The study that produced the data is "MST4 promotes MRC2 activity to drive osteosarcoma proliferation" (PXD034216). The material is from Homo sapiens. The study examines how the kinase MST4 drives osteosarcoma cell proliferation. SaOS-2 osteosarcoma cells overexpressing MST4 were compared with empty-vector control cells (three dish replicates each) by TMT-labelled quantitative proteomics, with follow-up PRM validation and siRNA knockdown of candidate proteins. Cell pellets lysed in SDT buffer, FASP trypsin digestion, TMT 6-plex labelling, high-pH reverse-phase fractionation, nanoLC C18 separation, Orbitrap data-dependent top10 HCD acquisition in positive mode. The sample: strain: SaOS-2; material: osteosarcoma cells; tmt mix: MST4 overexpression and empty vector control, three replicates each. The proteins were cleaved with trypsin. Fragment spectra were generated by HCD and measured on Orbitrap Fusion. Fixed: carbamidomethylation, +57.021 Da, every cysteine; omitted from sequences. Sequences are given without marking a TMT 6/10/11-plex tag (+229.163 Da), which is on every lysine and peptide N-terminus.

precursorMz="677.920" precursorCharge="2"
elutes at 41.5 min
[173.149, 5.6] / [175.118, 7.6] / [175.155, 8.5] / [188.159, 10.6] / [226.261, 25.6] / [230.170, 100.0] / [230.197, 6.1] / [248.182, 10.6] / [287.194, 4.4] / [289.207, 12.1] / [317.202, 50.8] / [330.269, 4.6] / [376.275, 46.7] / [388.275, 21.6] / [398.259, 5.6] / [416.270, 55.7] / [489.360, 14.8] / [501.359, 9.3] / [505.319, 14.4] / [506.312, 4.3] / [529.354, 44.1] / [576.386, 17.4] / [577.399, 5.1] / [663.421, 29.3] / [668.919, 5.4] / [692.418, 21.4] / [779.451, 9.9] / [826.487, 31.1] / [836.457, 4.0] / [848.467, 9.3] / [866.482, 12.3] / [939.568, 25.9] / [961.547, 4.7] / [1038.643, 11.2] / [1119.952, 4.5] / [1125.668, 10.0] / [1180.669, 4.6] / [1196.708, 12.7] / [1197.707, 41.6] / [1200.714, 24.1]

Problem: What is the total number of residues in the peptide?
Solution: Its length is 8 residues.

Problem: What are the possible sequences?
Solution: SVIYSSLK
Confidence: 99%

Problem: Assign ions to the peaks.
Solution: {"376.275": "y1", "489.360": "y2", "576.386": "y3", "663.421": "y4", "826.487": "y5", "939.568": "y6", "1038.643": "y7", "317.202": "b1", "416.270": "b2", "529.354": "b3", "692.418": "b4", "779.451": "b5", "866.482": "b6", "398.259": "b2-H2O", "848.467": "b6-H2O", "961.547": "b7-H2O", "289.207": "a1", "388.275": "a2", "501.359": "a3", "668.919": "precursor-H2O++", "230.170": "tag ion"}